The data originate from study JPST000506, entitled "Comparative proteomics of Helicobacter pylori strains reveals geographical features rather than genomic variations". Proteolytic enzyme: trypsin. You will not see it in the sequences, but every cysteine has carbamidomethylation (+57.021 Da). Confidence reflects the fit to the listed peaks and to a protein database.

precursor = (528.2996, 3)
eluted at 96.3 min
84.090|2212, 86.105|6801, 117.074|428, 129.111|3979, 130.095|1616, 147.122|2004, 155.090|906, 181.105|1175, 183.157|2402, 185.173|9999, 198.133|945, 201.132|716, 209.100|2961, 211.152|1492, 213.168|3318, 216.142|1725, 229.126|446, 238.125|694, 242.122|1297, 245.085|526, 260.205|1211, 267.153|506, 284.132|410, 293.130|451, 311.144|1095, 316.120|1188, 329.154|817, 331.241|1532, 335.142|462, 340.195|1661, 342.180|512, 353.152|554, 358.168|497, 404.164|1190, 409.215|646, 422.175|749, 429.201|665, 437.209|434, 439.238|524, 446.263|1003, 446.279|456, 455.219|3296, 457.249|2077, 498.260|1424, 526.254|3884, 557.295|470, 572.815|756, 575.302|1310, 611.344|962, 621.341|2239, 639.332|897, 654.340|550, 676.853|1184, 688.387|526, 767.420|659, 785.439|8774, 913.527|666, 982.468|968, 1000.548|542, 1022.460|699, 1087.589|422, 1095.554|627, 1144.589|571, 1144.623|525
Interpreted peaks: {"y3+": 331.241, "internal-IEDA": 429.201, "b9-H2O++": 439.238, "y4+": 446.263, "internal-PIEDA": 526.254, "y5-H2O+": 557.295, "y11++": 572.815, "y5+": 575.302, "y12++": 621.341, "internal-PIEDAL": 639.332, "y13-H2O++": 676.853, "y6+": 688.387, "y7-H2O+": 767.420, "y7+": 785.439, "y8+": 913.527, "y10+": 1087.589, "y11+": 1144.623}
Sequence: LVEPGSSKPIEDALK (50%) or LVEPGSSKPIEDAIK (50%)